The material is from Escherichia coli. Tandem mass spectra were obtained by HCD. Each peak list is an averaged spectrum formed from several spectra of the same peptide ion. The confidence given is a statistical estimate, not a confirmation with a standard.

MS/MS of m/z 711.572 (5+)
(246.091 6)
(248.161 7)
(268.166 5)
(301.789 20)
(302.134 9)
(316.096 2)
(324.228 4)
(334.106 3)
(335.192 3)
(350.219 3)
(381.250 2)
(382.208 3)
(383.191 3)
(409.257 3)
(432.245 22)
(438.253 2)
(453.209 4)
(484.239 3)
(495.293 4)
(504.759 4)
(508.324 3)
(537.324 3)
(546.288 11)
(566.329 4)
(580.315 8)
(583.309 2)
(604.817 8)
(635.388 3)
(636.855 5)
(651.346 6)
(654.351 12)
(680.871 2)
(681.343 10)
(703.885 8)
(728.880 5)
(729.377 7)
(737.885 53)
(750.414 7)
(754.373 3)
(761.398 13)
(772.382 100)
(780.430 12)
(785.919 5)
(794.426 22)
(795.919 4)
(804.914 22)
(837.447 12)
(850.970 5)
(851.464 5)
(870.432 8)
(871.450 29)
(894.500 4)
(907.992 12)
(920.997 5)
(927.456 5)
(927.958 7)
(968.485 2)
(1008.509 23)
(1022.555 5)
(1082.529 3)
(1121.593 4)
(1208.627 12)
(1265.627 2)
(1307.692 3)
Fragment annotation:
mz,ion
248.161,y2
335.192,y3
432.245,y4
546.288,y5
772.382,y7
871.450,y8
1008.509,y9
504.759,y9++
1121.593,y10
1208.627,y11
604.817,y11++
1307.692,y12
654.351,y12++
703.885,y13++
761.398,y14++
804.914,y15++
870.432,y16++
927.456,y17++
324.228,b3
381.250,b4
495.293,b5
566.329,b6
894.500,b9
1022.555,b10
580.315,b11++
636.855,b12++
737.885,b14++
794.426,b15++
850.970,b16++
907.992,b17++
754.373,y7-H2O
728.880,b14-H2O++
729.377,b14-NH3++
785.919,b15-NH3++
246.091,int. NM
268.166,int. PLG
302.134,int. SDV
316.096,int. MSD-H2O
334.106,int. MSD
350.219,int. LHV
382.208,int. PLGN
453.209,int. HLSD
851.464,b16++ isotope
927.958,y17++ isotope
Leading candidate: LPLGNATQVQHLSDLLNMSDVVSLHVPENPSTK, probability 99%
Theoretical neutral mass: 3552.8246 Da | Intensity explained: 82% | Bond coverage: 25 of 32 | Species: Escherichia coli | Residues whose order the peaks leave open: L1-L3, T7-V9, S13-D14, P27-E28, T32-K33